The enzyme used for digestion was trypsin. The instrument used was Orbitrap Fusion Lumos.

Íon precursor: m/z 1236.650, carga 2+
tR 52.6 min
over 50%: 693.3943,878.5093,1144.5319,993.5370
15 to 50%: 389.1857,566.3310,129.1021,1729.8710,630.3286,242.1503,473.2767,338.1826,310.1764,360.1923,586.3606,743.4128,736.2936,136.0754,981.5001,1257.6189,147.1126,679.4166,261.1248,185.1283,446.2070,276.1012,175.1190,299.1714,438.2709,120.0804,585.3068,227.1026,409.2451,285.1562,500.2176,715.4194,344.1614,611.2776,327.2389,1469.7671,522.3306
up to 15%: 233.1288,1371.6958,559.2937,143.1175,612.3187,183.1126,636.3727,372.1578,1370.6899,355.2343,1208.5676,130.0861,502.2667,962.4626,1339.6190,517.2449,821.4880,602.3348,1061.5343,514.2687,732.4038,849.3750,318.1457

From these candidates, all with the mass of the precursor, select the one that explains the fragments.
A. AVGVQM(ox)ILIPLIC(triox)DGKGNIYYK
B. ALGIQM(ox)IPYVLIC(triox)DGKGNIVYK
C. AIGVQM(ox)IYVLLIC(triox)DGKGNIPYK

B, that is, ALGIQM(ox)IPYVLIC(triox)DGKGNIVYK. b and y ions matched: 2 for A, 19 for B and 4 for C.

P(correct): 90%
Fragment assignments: {"y1": 147.1126, "y2": 310.1764, "y3": 409.2451, "y4": 522.3306, "y5": 636.3727, "y6": 693.3943, "y7": 821.4880, "y8": 878.5093, "y9": 993.5370, "y10": 1144.5319, "y11": 1257.6189, "y12": 1370.6899, "y13": 1469.7671, "y15": 1729.8710, "b2": 185.1283, "b3": 242.1503, "b4": 355.2343, "b6": 630.3286, "b7": 743.4128, "y1-H2O": 129.1021, "y1-NH3": 130.0861, "b6-CH4SO": 566.3310, "b6-H2O": 612.3187, "b7-CH4SO": 679.4166, "a4": 327.2389, "a6": 602.3348, "a7": 715.4194, "internal M(ox)I": 261.1248, "internal QM(ox)": 276.1012, "internal GNI": 285.1562, "internal GIQ": 299.1714, "internal PYV": 360.1923, "internal IQM(ox)": 389.1857, "internal GIQM(ox)": 446.2070, "internal IPYV": 473.2767, "internal IQM(ox)I": 502.2667, "internal PYVLI": 586.3606, "Y immonium": 136.0754, "y12 M+1": 1371.6958}